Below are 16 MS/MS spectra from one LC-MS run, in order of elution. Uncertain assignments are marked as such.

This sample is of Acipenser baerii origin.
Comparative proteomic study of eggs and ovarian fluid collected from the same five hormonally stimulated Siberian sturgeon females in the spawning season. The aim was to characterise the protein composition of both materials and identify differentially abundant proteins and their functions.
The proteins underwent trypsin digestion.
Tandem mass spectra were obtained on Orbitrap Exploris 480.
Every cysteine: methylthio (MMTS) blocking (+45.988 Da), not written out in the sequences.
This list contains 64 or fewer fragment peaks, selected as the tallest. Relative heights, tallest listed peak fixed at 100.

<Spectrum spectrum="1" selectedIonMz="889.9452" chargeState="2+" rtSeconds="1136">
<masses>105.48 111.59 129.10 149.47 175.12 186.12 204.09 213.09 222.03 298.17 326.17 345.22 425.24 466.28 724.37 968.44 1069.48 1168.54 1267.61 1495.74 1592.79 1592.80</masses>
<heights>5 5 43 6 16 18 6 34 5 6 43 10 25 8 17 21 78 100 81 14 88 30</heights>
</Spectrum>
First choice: GKPDIVVTEDEEYKR picked at isotope +1
Confidence: 90%
Other contenders: none in contention
Bond coverage: 9 of 14 | Protein match: acetyl-CoA C-acetyltransferase (acat1, A0AAD8DGJ0)
Ions assigned: y1 at 175.12 | b2 at 186.12 | int PD at 213.09 | int PDI at 326.17 | int PDIV at 425.24 | y3 at 466.28 | y5 at 724.37 | y7 at 968.44 | y8 at 1069.48 | y9 at 1168.54 | y10 at 1267.61 | y12 at 1495.74 | y13 at 1592.79

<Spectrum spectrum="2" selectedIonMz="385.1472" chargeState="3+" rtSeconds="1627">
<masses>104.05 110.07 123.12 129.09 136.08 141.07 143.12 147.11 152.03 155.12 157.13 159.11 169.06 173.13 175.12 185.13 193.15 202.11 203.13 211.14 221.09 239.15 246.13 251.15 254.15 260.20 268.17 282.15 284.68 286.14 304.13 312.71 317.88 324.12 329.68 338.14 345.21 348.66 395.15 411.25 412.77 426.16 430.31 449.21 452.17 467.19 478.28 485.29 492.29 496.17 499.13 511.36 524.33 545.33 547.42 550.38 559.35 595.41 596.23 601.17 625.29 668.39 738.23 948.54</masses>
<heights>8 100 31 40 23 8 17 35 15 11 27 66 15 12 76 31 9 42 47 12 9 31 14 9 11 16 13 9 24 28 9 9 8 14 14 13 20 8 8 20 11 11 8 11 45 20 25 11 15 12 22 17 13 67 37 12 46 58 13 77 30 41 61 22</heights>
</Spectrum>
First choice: GQDLHCGACR picked at isotope +2
Confidence: 99%
Other contenders: none in contention
Bond coverage: 7 of 9
Ions assigned: H immonium at 110.07 | b2-NH3 at 169.06 | y1 at 175.12 | y2 at 324.12 | y3 at 395.15 | y7++ at 426.16 | y4 at 452.17 | y5 at 601.17 | y6 at 738.23

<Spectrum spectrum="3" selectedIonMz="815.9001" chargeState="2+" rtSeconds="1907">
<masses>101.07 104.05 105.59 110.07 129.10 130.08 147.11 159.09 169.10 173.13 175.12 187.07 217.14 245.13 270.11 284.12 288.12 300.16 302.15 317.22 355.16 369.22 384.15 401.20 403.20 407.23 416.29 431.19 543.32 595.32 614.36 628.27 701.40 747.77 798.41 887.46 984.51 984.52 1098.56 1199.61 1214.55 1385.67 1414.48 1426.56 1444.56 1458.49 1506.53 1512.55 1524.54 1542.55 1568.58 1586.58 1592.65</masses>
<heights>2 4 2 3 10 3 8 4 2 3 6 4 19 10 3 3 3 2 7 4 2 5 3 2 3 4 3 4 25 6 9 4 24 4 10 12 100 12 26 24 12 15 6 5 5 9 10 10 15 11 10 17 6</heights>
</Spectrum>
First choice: MLGETNPADSAPGTIR picked at isotope +1
Confidence: 99%
Other contenders: none in contention
Bond coverage: 10 of 15
Ions assigned: M immonium at 104.05 | int PA at 169.10 | y1 at 175.12 | int GE at 187.07 | a2 at 217.14 | b2 at 245.13 | int GET-H2O at 270.11 | int PAD at 284.12 | int GET at 288.12 | int LGE at 300.16 | b3 at 302.15 | int LGET at 401.20 | a4 at 403.20 | b4 at 431.19 | y5 at 543.32 | y6 at 614.36 | b6-H2O at 628.27 | y7 at 701.40 | y8-H2O at 798.41 | y9 at 887.46 | y10 at 984.51 | y11 at 1098.56 | y12 at 1199.61 | y14 at 1385.67

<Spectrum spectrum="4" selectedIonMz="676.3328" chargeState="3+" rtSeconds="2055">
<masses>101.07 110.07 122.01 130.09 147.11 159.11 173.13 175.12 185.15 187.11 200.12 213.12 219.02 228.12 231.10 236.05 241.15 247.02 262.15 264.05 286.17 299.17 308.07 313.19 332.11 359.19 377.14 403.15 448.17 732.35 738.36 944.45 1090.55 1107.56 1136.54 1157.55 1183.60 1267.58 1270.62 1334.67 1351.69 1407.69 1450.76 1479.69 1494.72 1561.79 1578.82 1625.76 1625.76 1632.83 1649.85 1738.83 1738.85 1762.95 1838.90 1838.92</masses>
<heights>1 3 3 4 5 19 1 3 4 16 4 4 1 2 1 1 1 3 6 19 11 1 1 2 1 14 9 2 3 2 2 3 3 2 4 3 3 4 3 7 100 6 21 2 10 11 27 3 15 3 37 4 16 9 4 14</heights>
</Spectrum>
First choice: CNLAQVPAHAVMTRPESR picked at isotope +1
Confidence: 90%
Other contenders: none in contention
Bond coverage: 8 of 17
Ions assigned: Q immonium at 101.07 | H immonium at 110.07 | a1 at 122.01 | y1 at 175.12 | a2 at 236.05 | b2-NH3 at 247.02 | y2 at 262.15 | b2 at 264.05 | int NLA at 299.17 | int LAQ at 313.19 | b4 at 448.17 | y10 at 1183.60 | y12-NH3 at 1334.67 | y12 at 1351.69 | y13 at 1450.76 | y14-NH3 at 1561.79 | y14 at 1578.82 | y15-NH3 at 1632.83 | y15 at 1649.85 | y16 at 1762.95

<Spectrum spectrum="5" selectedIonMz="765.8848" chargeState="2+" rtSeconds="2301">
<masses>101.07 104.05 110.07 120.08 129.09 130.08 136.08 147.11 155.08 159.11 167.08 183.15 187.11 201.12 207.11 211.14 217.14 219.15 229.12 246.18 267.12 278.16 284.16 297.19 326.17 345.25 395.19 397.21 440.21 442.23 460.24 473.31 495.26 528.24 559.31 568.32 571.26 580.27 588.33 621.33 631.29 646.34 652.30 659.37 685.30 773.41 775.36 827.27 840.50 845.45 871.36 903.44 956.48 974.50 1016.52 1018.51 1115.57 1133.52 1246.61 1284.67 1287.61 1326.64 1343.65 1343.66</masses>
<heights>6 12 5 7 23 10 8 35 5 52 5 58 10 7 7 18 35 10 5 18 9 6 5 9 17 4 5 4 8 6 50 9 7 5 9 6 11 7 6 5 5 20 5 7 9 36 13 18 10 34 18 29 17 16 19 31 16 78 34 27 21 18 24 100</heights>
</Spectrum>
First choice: SVPLDNMNADQVVK picked at isotope +1
Confidence: 99%
Other contenders: none in contention
Bond coverage: 11 of 13
Ions assigned: Q immonium at 101.07 | M immonium at 104.05 | y1-NH3 at 130.08 | y1 at 147.11 | b2 at 187.11 | y2 at 246.18 | b3 at 284.16 | int PLD at 326.17 | y3 at 345.25 | int PLDN at 440.21 | int DQVV at 442.23 | y4 at 473.31 | y5 at 588.33 | y6 at 659.37 | int PLDNMN at 685.30 | y7 at 773.41 | y9 at 1018.51 | y10 at 1133.52 | y11 at 1246.61 | y12-NH3 at 1326.64 | y12 at 1343.66

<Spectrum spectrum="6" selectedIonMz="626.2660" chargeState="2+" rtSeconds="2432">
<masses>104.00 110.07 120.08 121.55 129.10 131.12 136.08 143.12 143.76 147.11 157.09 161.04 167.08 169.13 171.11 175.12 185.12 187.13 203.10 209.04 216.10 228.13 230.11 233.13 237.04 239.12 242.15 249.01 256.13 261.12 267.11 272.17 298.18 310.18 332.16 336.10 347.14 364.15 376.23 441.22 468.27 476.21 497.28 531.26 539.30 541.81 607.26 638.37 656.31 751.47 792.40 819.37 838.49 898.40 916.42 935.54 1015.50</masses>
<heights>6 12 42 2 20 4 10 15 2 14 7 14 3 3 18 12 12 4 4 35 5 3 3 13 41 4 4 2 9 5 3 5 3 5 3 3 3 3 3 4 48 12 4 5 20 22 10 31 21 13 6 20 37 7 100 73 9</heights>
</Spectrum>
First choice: SCVPYSQMYK
Confidence: 99%
Other contenders: none in contention
Bond coverage: 7 of 9
Ions assigned: Y immonium at 136.08 | y1 at 147.11 | a2 at 209.04 | b2 at 237.04 | y2 at 310.18 | b3 at 336.10 | int SQM at 347.14 | y3 at 441.22 | int PYSQ at 476.21 | int PYSQM at 607.26 | y5 at 656.31 | y6 at 819.37 | y7-H2O at 898.40 | y7 at 916.42 | y8 at 1015.50

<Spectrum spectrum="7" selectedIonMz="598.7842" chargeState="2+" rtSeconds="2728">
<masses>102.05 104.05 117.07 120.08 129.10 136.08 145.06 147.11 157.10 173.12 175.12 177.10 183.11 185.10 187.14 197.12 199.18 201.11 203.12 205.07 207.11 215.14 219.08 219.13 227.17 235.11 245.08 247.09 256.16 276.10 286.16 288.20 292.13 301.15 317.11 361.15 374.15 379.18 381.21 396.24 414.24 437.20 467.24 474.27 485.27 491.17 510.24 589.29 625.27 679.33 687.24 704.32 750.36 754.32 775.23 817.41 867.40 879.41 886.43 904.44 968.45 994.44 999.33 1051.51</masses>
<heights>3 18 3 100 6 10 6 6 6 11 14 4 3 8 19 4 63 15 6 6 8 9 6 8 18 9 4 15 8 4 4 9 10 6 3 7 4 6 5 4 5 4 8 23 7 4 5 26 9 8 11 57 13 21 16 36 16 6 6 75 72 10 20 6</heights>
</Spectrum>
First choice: SGFSLDDGELR picked at isotope +1
Confidence: 99%
Other contenders: none in contention
Bond coverage: 8 of 10
Ions assigned: a2 at 117.07 | F immonium at 120.08 | b2 at 145.06 | y1 at 175.12 | y2 at 288.20 | b3 at 292.13 | b4-H2O at 361.15 | y4 at 474.27 | y5 at 589.29 | y6 at 704.32 | y7 at 817.41 | y8-H2O at 886.43 | y8 at 904.44 | y9 at 1051.51

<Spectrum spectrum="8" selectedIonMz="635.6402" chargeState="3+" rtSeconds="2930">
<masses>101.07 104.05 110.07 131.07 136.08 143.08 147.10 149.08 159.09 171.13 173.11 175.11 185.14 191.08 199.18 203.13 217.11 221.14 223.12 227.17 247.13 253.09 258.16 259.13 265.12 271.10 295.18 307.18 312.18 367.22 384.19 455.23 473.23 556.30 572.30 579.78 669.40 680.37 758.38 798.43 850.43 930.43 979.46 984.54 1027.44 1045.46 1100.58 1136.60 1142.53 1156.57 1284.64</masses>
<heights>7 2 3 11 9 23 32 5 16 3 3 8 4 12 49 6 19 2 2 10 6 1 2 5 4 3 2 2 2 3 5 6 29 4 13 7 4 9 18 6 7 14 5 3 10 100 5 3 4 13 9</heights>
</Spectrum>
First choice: SMGGSSIQDGSVELMLHR picked at isotope +1
Confidence: 90%
Other contenders: none in contention
Bond coverage: 7 of 17 | Protein match: Alpha-mannosidase (MAN2B1, A0AAD8CP13)
Ions assigned: Q immonium at 101.07 | M immonium at 104.05 | H immonium at 110.07 | a2 at 191.08 | y2 at 312.18 | y4 at 556.30 | y5 at 669.40 | y6 at 798.43 | y8 at 984.54 | y10 at 1156.57 | y11 at 1284.64

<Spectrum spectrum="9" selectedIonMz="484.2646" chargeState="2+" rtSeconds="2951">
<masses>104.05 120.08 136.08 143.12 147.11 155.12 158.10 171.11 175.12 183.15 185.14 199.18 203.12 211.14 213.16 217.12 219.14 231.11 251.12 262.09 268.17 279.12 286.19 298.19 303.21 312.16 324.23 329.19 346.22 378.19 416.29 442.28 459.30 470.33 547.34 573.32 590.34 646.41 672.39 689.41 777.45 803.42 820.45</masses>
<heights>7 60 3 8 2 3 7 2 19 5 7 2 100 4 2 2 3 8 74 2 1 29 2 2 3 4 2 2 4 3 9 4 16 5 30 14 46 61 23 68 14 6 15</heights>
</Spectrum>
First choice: FMVMLK[+43.0058]R
Confidence: 90%
Other contenders: none in contention
Bond coverage: 6 of 6
Ions assigned: M immonium at 104.05 | F immonium at 120.08 | y1 at 175.12 | int MV at 231.11 | a2 at 251.12 | b2 at 279.12 | y2-NH3 at 329.19 | y2 at 346.22 | b3 at 378.19 | y3-NH3 at 442.28 | y3 at 459.30 | y4-NH3 at 573.32 | y4 at 590.34 | y5-NH3 at 672.39 | y5 at 689.41 | y6-NH3 at 803.42 | y6 at 820.45

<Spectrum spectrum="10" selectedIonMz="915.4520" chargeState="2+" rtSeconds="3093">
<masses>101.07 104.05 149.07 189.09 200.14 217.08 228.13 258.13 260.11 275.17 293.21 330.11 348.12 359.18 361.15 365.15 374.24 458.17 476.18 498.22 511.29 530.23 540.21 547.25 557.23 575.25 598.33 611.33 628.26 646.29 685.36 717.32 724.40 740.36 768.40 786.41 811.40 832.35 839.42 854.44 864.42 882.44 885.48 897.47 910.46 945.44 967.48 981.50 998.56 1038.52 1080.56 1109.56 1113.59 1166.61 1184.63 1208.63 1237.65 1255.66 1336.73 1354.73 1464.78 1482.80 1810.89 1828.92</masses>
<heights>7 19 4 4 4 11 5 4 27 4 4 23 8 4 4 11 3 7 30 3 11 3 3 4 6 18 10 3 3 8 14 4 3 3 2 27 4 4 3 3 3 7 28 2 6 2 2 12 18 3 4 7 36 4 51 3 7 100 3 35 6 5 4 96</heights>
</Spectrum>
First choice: DTMQVAADIVTSSHVQK
Confidence: 99%
Other contenders: none in contention
Bond coverage: 13 of 16 | Protein match: Vitellogenin (EOD39_12989, A0A662YPP2)
Ions assigned: Q immonium at 101.07 | M immonium at 104.05 | a2 at 189.09 | int QV-CO at 200.14 | b2 at 217.08 | int QV at 228.13 | int MQ at 260.11 | y2 at 275.17 | b3-H2O at 330.11 | b3 at 348.12 | int MQV at 359.18 | int TMQ at 361.15 | y3 at 374.24 | b4-H2O at 458.17 | b4 at 476.18 | a5 at 547.25 | b5 at 575.25 | y5 at 598.33 | b6 at 646.29 | y6 at 685.36 | b7 at 717.32 | y7-H2O at 768.40 | y7 at 786.41 | b8 at 832.35 | y8 at 885.48 | b9 at 945.44 | y9 at 998.56 | y10 at 1113.59 | y11-H2O at 1166.61 | y11 at 1184.63 | y12-H2O at 1237.65 | y12 at 1255.66 | y13-H2O at 1336.73 | y13 at 1354.73 | y14-H2O at 1464.78 | y14 at 1482.80

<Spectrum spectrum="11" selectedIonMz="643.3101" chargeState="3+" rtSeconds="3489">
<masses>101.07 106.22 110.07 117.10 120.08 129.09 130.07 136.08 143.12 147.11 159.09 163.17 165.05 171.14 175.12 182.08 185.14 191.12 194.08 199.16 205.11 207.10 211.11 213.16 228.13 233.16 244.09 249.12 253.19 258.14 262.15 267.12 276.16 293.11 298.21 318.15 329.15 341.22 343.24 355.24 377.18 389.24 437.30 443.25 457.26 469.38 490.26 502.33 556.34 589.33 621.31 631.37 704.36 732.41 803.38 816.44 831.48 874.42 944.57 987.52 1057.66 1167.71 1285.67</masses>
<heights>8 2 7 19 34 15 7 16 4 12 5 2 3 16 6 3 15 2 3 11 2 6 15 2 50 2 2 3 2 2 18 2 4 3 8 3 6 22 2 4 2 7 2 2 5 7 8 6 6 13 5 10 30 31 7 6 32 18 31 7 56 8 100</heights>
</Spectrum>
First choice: VVYENEMSGTIDVLDSR picked at isotope +1
Confidence: 90%
Other contenders: none in contention
Bond coverage: 6 of 16 | Protein match: Zona pellucida sperm-binding protein 4 (ZP4, A0AAD8G097)
Ions assigned: Y immonium at 136.08 | y1 at 175.12 | y2 at 262.15 | y3 at 377.18 | y4 at 490.26 | y5 at 589.33 | y6 at 704.36

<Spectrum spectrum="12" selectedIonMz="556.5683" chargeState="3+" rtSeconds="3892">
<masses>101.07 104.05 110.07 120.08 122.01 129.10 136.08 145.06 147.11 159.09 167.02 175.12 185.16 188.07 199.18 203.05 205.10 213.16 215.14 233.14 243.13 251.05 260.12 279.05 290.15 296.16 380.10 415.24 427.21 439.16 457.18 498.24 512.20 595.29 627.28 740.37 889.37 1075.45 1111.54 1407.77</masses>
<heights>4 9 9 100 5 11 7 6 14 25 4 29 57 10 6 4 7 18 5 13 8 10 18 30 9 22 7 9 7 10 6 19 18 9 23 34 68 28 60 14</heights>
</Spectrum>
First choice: VLCETWCLEAHDR picked at isotope +1
Confidence: 99%
Other contenders: none in contention
Bond coverage: 9 of 12 | Protein match: Very long-chain specific acyl-CoA dehydrogenase, mitochondrial (ACADVL, A0AAD8CLM6)
Ions assigned: H immonium at 110.07 | W immonium at 159.09 | y1 at 175.12 | a2 at 185.16 | y3-H2O++ at 205.10 | b2 at 213.16 | int LE-CO at 215.14 | int LE at 243.13 | int CE-CO at 251.05 | int CE at 279.05 | y2 at 290.15 | int CET at 380.10 | y3 at 427.21 | y4 at 498.24 | y5 at 627.28 | y6 at 740.37 | y7 at 889.37 | y8 at 1075.45

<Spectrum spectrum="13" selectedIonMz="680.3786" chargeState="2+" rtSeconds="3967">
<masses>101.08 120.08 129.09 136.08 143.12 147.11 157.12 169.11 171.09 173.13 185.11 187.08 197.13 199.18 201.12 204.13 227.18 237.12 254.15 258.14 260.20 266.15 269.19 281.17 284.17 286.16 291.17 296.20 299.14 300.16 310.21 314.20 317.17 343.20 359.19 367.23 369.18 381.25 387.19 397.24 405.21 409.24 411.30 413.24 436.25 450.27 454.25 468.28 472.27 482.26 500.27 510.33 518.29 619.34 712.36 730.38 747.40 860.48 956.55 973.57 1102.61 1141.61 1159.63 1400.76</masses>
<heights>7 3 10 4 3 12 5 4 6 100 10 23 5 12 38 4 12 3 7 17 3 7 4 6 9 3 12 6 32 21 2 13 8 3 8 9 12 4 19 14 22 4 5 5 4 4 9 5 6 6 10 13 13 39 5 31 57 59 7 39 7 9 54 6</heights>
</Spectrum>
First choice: SLGELIQTLNSGK
Confidence: 75%
Other contenders: none in contention
Ions assigned: a2 at 173.13 | int LI-CO at 199.18 | b2 at 201.12 | y2 at 204.13 | int LI at 227.18 | b3 at 258.14 | y3 at 291.17 | int IQT at 343.20 | a4 at 359.19 | b4-H2O at 369.18 | b4 at 387.19 | y4 at 405.21 | int LGEL at 413.24 | a5 at 472.27 | b5-H2O at 482.26 | b5 at 500.27 | y5 at 518.29 | y6 at 619.34 | y7-NH3 at 730.38 | y7 at 747.40 | y8 at 860.48 | y9-NH3 at 956.55 | y9 at 973.57 | y10 at 1102.61 | y11-H2O at 1141.61 | y11 at 1159.63

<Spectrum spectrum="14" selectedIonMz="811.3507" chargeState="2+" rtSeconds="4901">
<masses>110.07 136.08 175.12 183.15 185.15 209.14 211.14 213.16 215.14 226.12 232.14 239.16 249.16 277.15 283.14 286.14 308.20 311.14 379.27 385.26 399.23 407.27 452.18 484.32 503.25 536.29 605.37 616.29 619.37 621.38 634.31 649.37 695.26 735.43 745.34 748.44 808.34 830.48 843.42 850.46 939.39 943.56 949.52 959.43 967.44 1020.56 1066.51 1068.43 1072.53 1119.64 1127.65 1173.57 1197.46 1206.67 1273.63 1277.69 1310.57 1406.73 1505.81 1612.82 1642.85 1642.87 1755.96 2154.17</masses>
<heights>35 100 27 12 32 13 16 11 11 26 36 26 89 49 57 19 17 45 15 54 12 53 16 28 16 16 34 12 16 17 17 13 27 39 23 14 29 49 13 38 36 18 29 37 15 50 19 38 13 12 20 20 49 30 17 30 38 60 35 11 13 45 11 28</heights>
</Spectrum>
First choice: YFIEEMIQDQCR picked at isotope +1
Confidence: 99%
Other contenders: none in contention
Bond coverage: 8 of 11 | Protein match: UDP-glucose 4-epimerase (GALE, A0AAD8CMG1)
Ions assigned: Y immonium at 136.08 | y1 at 175.12 | a2 at 283.14 | b2 at 311.14 | y3 at 452.18 | y5 at 695.26 | y6 at 808.34 | y7 at 939.39 | y8 at 1068.43 | y9 at 1197.46 | y10 at 1310.57

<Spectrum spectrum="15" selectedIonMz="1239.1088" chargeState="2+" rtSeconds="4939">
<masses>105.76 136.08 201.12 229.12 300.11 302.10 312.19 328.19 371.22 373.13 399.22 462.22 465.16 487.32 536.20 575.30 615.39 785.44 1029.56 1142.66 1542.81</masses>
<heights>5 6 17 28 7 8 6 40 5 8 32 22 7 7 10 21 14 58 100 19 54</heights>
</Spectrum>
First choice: DIVAYN[+0.9840]GEAPDSTLPFPIIADEK picked at isotope +1
Confidence: 90%
Other contenders: none in contention
Bond coverage: 9 of 22
Ions assigned: Y immonium at 136.08 | a2 at 201.12 | b2 at 229.12 | int N[+0.9840]GE at 302.10 | int TLP at 312.19 | b3 at 328.19 | b4 at 399.22 | y4 at 462.22 | y5 at 575.30 | y7 at 785.44 | y9 at 1029.56 | y10 at 1142.66 | y14 at 1542.81

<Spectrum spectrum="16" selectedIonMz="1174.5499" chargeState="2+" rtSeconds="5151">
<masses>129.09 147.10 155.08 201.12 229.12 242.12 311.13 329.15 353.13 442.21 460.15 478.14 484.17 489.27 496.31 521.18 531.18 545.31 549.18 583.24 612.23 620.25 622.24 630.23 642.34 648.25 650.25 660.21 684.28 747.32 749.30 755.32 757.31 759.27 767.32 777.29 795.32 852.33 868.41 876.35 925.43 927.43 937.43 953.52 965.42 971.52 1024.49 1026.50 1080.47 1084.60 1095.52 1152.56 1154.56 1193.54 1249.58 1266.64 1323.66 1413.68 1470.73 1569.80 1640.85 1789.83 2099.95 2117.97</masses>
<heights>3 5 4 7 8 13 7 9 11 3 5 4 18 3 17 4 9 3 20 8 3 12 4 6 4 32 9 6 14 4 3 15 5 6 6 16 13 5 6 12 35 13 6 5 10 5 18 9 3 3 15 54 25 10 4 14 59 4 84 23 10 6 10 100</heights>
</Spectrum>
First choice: VEPGSSCAVFGLGAVGLATVMGCK picked at isotope +3
Confidence: 99%
Other contenders: none in contention
Bond coverage: 14 of 23
Ions assigned: a2 at 201.12 | b2 at 229.12 | int PGSS at 329.15 | y3 at 353.13 | int PGSSC at 478.14 | y4 at 484.17 | int PGSSCA at 549.18 | y5 at 583.24 | y6 at 684.28 | a8 at 749.30 | y7 at 755.32 | b8-H2O at 759.27 | b8 at 777.29 | y8 at 868.41 | b9 at 876.35 | y9 at 925.43 | y10 at 1024.49 | b11 at 1080.47 | y11 at 1095.52 | y12 at 1152.56 | b12 at 1193.54 | y22-NH3 at 2099.95